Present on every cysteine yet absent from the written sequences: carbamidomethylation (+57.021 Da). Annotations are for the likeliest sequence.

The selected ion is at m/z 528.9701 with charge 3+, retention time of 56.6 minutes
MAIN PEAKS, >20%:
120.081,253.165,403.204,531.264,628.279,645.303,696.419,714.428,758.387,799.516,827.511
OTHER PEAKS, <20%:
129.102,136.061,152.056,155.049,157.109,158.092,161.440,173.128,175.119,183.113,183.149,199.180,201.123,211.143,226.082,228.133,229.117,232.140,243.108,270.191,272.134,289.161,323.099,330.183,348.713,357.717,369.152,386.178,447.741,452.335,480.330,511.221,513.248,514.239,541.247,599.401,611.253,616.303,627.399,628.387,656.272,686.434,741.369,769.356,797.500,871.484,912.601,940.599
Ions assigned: {"175.119": "y1 +R", "289.161": "y2 +N", "403.204": "y3 +N", "531.264": "y4 +Q", "645.303": "y5 +N", "758.387": "y6 +L", "871.484": "y7 +L", "270.191": "b2 +LR", "480.330": "b4 +PL", "627.399": "b5 +F", "714.428": "b6 +S", "357.717": "b6++", "827.511": "b7 +L", "940.599": "b8 +L", "157.109": "y1-H2O", "158.092": "y1-NH3", "272.134": "y2-NH3", "386.178": "y3-NH3", "513.248": "y4-H2O", "514.239": "y4-NH3", "628.279": "y5-NH3", "741.369": "y6-NH3", "253.165": "b2-NH3", "696.419": "b6-H2O", "348.713": "b6-H2O++", "452.335": "a4", "599.401": "a5", "686.434": "a6", "799.516": "a7", "912.601": "a8", "173.128": "SL-CO internal", "183.113": "SL-H2O internal", "183.149": "PL-CO internal", "201.123": "SL internal", "211.143": "PL internal", "228.133": "LN internal", "243.108": "NQ internal", "120.081": "immonium F"}
Suggested sequence: LRPLFSLLNQNNR
Estimated confidence: high
Explained intensity: 88%
Protein match: 26S proteasome non-ATPase regulatory subunit 5 (Psmd5, Q8BJY1)
Residues: 46-58
Precursor neutral mass: 1583.888 Da
Order not fixed by the main ion series: L1-R2, P3-L4

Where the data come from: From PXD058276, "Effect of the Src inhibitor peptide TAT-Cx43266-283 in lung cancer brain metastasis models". The specimen is from Mus musculus. Digestion enzyme: trypsin. Analysis was carried out on Q Exactive.